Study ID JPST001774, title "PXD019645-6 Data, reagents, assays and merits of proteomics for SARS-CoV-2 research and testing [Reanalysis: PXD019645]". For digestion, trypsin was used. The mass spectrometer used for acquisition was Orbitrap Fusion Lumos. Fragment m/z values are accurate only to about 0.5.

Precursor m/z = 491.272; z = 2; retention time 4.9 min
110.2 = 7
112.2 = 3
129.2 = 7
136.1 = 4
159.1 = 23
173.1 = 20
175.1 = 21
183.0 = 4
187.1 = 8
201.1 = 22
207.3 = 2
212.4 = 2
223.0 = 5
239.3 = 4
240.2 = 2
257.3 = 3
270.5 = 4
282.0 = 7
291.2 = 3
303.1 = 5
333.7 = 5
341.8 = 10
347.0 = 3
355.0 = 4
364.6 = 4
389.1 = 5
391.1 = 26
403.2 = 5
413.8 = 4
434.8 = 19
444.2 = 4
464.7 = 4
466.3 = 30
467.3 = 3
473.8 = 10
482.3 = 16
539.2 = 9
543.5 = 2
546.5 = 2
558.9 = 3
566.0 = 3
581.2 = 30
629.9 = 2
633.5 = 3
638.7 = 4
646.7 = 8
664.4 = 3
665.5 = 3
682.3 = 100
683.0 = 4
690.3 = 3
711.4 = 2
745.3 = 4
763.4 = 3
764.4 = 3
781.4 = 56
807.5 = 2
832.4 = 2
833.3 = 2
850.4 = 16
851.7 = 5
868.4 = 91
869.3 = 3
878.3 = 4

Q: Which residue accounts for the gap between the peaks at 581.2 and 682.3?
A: The separation is 101.1, consistent with threonine (T) at residue mass 101.0.

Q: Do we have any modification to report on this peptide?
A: Nope.

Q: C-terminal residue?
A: Arginine (R).

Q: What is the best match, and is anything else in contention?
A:
- ISVTDYKR (very high, 99%)

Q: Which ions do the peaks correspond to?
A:
175.1 → y1
303.1 → y2
466.3 → y3
581.2 → y4
682.3 → y5
341.8 → y5++
781.4 → y6
391.1 → y6++
868.4 → y7
434.8 → y7++
201.1 → b2
807.5 → b7
763.4 → y6-H2O
850.4 → y7-H2O
183.0 → b2-H2O
173.1 → a2
482.3 → precursor-H2O++
136.1 → immonium Y
467.3 → y3 iso1
869.3 → y7 iso1

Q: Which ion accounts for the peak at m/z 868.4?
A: Peak m/z 868.4 -> y7: the last 7 residues (SVTDYKR), charge 1+.

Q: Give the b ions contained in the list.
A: b2 and b7.